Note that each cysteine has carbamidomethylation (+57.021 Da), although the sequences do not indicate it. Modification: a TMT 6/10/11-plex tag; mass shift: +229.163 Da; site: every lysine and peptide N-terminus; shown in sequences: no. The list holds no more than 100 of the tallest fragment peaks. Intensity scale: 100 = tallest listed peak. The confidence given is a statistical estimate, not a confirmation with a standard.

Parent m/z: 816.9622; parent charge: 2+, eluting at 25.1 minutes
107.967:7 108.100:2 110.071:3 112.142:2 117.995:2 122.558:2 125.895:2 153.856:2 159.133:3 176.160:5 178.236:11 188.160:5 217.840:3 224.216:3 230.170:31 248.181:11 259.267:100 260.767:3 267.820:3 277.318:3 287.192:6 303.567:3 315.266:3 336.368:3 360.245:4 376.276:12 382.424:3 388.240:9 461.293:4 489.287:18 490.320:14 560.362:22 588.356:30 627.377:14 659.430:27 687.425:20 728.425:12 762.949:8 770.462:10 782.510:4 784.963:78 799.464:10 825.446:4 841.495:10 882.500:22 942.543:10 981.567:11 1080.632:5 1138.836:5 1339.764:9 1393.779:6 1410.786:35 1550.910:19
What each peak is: y1 +K 376.28; y2 +N 490.32; y3 +H 627.38; y4 +T 728.43; y5 +A 799.46; b1 +G 287.19; b2 +T 388.24; b3 +T 489.29; b4 +V 588.36; b5 +V 687.43; y6-64 882.50; y7-64 981.57; y8-64 1080.63; b6-64 770.46; b7-64 841.50; b8-64 942.54; a2 360.25; a3 461.29; a4 560.36; a5 659.43; precursor-64^2 784.96; imm H 110.07; intact tag 230.17
Proposed sequence: GTTVVM[Oxidation]ATHNK, 99%
PTMs: oxidation on M6 | Formula: C64[13C]8H123N17[15N]2O21S | Explained intensity: 58% | Bonds covered: 10 of 10 | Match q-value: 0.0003 | Protein: Cell division ATP-binding protein FtsE (ftsE, O34814) | Protein positions: 187-197 | Precursor neutral mass: 1631.910 Da | Residues the ladder does not order: none

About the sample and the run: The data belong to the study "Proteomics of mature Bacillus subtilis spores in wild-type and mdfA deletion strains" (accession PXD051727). Sample species: Bacillus subtilis PY79. Sample conditions: strain: PY79; material: mature spores; extract: high pH reversed-phase peptide fraction; fraction: 5. Protein digestion was performed with trypsin. Acquisition was done on Orbitrap Fusion.